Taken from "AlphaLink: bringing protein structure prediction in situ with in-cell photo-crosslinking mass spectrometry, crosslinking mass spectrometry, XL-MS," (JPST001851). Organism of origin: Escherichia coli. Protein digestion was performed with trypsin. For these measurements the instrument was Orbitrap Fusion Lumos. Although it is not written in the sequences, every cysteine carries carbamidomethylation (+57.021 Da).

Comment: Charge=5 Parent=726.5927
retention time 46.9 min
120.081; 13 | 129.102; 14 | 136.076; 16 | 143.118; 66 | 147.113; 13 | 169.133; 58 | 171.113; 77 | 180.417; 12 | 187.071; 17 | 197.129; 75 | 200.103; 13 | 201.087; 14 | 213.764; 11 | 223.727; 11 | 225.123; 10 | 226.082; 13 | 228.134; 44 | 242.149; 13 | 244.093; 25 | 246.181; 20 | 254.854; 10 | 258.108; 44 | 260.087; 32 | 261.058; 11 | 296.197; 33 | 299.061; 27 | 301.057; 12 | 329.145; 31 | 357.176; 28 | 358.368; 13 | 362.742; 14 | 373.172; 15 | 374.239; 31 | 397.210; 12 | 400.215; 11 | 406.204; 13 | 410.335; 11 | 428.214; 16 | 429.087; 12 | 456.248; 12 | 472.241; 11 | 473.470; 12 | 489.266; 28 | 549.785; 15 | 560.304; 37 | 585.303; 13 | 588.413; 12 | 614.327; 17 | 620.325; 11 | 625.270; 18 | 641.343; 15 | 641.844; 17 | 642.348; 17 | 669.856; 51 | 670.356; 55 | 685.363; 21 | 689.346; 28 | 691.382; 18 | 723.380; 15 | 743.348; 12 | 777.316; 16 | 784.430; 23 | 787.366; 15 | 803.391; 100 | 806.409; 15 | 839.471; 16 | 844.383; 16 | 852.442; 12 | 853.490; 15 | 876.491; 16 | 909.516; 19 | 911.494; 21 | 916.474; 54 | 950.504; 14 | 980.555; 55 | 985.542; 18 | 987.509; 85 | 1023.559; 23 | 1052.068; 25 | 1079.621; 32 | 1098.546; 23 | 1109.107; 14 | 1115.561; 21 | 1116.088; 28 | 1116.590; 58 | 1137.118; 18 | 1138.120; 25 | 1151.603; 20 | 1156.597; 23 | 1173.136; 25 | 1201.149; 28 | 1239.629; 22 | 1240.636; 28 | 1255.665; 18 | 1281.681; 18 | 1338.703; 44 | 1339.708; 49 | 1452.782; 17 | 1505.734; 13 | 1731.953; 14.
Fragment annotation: y8 (803.391), y10 (987.509), b2 (171.113), int PV (197.129), a2 (143.118), int PV-CO (169.133), b10 (980.555), b14²⁺ M+1 (670.356), y9 (916.474), b14²⁺ (669.856), b14 M+1 (1339.708), int AGE (258.108), b3 (228.134), b14 (1338.703), y6 (560.304), int PVV (296.197), int SDG (260.087), b11 (1079.621), int AGEA (329.145), y4 (374.239), b4 (357.176), y7 (689.346), b24²⁺ (1201.149), y5 (489.266), int NE (244.093), y11-NH3 (1098.546), b8 (784.430), y11 (1115.561), y2 (246.181), b23²⁺ (1137.118), b13 (1281.681), int GE (187.071), b13²⁺ M+2 (642.348), b13²⁺ M+1 (641.844), b5 (428.214), int SDGL (373.172), b13²⁺ (641.343), y1-H2O (129.102), int EA (201.087), y1 (147.113), int QL (242.149), int NE-H2O (226.082), int QA (200.103), y5-NH3 (472.241)
Sequence: VAGEALSRPVVSDGLVLIHTSNGQLQALNEADGAVK
Conf.: confident
PTMs: none; Theoretical neutral mass: 3627.9220 Da; Source protein: Outer membrane protein assembly factor BamB (bamB, P77774); Position in protein: 147-182; Organism: Escherichia coli; Measured neutral mass: 3627.927 Da